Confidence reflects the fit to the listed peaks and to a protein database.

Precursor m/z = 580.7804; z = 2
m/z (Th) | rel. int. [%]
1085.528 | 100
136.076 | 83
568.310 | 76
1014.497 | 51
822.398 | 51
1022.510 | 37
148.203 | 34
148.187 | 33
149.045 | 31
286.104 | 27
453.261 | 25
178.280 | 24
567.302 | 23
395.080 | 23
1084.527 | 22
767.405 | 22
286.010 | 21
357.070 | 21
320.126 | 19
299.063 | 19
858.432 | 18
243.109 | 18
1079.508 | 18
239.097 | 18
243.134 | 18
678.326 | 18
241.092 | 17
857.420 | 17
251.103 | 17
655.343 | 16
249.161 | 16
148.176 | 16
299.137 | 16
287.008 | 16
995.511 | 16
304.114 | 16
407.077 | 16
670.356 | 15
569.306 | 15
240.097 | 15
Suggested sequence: ETYPSNILSH
Reliability: high, 99%
Mods: none; Monoisotopic mass: 1159.5510 Da; Precursor error: -4.1 ppm; Explained intensity: 40%; Bonds covered: 7 of 9; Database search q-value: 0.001; Precursor neutral mass: 1159.546 Da; Residues whose order the peaks leave open: E1-Y3
Ions assigned: imm. Y = 136.08; y2+ = 243.11; int(PSN) = 299.14; z4+ = 453.26; z5+ = 567.30; z5+H+ = 568.31; z6+H+ = 655.34; y6+ = 670.36; y7+ = 767.41; c7+ = 822.40; y9-NH3+ = 1014.50; c9+ = 1022.51

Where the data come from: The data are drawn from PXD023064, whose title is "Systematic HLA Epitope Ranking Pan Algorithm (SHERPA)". In terms of species, the sample is from Homo sapiens. Enzyme: none (no digestion step). Peptides were fragmented with EThcD and the spectra were recorded on Orbitrap Fusion Lumos.